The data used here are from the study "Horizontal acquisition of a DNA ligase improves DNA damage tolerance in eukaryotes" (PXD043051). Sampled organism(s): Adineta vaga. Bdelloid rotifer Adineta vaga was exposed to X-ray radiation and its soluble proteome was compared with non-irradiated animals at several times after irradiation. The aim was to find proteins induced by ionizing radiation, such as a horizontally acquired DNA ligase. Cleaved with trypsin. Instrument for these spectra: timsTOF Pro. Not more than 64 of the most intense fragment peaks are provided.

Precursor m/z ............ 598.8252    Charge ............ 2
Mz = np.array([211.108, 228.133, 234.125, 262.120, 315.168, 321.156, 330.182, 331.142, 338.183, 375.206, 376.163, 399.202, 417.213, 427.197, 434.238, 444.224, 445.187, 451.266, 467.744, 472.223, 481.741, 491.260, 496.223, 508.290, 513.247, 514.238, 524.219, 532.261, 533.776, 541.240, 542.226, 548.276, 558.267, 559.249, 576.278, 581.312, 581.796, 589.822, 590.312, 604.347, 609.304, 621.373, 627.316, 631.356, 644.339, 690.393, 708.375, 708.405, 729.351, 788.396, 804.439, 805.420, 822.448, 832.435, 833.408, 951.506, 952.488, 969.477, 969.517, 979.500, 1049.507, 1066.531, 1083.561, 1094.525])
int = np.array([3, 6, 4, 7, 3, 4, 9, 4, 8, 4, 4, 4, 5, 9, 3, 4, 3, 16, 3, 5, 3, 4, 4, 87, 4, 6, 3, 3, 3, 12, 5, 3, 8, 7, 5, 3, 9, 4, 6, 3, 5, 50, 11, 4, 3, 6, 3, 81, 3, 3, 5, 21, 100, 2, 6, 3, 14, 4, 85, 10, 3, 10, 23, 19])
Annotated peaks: 338.183 y2 +YR, 451.266 y3 +L, 508.290 y4 +G, 621.373 y5 +I, 708.405 y6 +S, 822.448 y7 +N, 969.517 y8 +F, 1083.561 y9 +N, 228.133 b2 +LN, 375.206 b3 +F, 576.278 b5 +NS, 321.156 y2-NH3, 434.238 y3-NH3, 491.260 y4-NH3, 604.347 y5-NH3, 690.393 y6-H2O, 804.439 y7-H2O, 805.420 y7-NH3, 951.506 y8-H2O, 952.488 y8-NH3, 1066.531 y9-NH3, 211.108 b2-NH3, 472.223 b4-NH3, 558.267 b5-H2O, 559.249 b5-NH3, 729.351 b7-NH3, 589.822 p-H2O++, 590.312 p-NH3++, 234.125 int NF-CO, 262.120 int NF, 315.168 int NSI, 376.163 int NFN
Candidate peptides:
#1 LNFNSIGLYR, probability 0.99
Mods: none; Formula: C55H85N15O15; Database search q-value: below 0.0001; Order not shown by the fragments: Y9-R10